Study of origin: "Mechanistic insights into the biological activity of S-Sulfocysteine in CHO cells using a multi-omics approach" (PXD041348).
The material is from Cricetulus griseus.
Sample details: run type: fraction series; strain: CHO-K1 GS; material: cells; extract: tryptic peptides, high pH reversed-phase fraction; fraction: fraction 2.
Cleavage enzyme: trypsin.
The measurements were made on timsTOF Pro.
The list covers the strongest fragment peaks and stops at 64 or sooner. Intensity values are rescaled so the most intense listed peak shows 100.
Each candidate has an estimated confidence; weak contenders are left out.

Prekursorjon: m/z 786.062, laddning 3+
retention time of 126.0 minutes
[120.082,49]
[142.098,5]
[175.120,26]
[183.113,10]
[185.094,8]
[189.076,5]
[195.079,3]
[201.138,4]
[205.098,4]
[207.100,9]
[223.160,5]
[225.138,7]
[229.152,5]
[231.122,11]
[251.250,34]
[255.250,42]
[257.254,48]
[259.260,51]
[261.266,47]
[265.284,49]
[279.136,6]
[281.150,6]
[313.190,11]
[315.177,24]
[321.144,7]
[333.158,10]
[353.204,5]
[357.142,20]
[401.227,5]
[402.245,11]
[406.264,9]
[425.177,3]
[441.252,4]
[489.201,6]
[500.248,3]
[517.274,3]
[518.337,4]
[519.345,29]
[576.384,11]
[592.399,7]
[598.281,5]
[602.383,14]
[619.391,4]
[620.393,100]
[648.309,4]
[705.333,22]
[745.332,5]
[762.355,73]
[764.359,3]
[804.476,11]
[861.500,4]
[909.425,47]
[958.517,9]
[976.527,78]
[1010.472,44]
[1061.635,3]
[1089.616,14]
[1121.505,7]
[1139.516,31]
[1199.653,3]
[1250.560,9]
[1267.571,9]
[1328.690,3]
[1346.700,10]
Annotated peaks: 175.120: y1, 402.245: y3, 517.274: y4, 648.309: y5, 705.333: y6, 762.355: y7, 909.425: y8, 1010.472: y9, 1139.516: y10, 1267.571: y11, 406.264: b1, 519.345: b2, 620.393: b3, 804.476: b5, 861.500: b6, 976.527: b7, 1089.616: b8, 1346.700: b10, 500.248: y4-NH3, 745.332: y7-NH3, 1121.505: y10-H2O, 602.383: b3-H2O, 958.517: b7-H2O, 1199.653: b9-H2O, 1328.690: b10-H2O, 592.399: a3, 185.094: int PS, 205.098: int FG, 357.142: int PSGD, 598.281: int PSGDLQ, 120.082: immonium F
Possible identities:
1. (+304.21)-TLTPSGDLQETFGGMDQVR (confidence 0.99)
Monoisotopic mass: 2355.1701 Da; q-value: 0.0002; Neutral mass: 2355.164 Da